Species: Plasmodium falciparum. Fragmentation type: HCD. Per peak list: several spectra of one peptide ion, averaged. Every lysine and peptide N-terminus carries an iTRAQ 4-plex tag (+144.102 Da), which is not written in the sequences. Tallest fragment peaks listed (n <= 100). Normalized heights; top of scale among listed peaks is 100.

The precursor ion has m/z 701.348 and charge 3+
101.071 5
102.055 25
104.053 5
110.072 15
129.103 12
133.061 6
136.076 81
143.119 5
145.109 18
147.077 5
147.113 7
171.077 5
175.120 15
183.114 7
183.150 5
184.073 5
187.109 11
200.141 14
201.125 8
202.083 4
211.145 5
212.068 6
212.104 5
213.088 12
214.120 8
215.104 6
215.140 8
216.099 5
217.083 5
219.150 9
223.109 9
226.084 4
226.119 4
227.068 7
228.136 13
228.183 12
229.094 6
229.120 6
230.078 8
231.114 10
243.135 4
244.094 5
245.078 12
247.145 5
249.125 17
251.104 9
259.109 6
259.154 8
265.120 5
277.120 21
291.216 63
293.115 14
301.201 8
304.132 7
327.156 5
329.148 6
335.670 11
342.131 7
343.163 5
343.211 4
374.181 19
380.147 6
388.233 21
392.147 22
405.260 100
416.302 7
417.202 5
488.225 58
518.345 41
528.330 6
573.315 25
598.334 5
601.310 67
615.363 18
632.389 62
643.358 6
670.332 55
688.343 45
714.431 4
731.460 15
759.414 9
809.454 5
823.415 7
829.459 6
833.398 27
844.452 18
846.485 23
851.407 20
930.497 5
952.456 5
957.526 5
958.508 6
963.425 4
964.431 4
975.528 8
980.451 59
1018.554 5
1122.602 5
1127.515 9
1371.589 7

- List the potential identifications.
  NDNISYEFEDVNINK (prob. 99%)

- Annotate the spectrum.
  - y1, 291.22
- y2, 405.26
- y3, 518.35
- y4, 632.39
- y5, 731.46
- y6, 846.49
- y7, 975.53
- y8, 1122.60
- b1, 259.15
- b2, 374.18
- b3, 488.23
- b4, 601.31
- b5, 688.34
- b6, 851.41
- b7, 980.45
- b8, 1127.52
- b10, 1371.59
- y2-NH3, 388.23
- y4-NH3, 615.36
- y5-NH3, 714.43
- y6-NH3, 829.46
- y7-H2O, 957.53
- y7-NH3, 958.51
- b5-H2O, 670.33
- b6-H2O, 833.40
- b7-NH3, 963.43
- a4, 573.32
- a6, 823.42
- a7, 952.46
- internal IS-H2O, 183.11
- internal DV-CO, 187.11
- internal NI-CO, 200.14
- internal IS, 201.13
- internal DN-CO, 202.08
- internal VN, 214.12
- internal DV, 215.10
- internal ED-CO, 217.08
- internal SY-CO, 223.11
- internal ED-H2O, 227.07
- internal NI, 228.14
- internal DN, 230.08
- internal ED, 245.08
- internal EF-CO, 249.13
- internal SY, 251.10
- internal EF-H2O, 259.11
- internal YE-CO, 265.12
- internal EF, 277.12
- internal YE, 293.12
- internal DVN, 329.15
- internal DNI, 343.16
- internal SYE, 380.15
- internal FED, 392.15
- immonium E, 102.06
- immonium Y, 136.08
- intact tag, 145.11
- b7-NH3 13C, 964.43

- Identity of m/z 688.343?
  m/z 688.343: b5, the first 5 residues (NDNIS), charge 1+.

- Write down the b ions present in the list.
  b1, b2, b3, b4, b5, b6, b7, b8 and b10.

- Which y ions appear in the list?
  y1, y2, y3, y4, y5, y6, y7 and y8.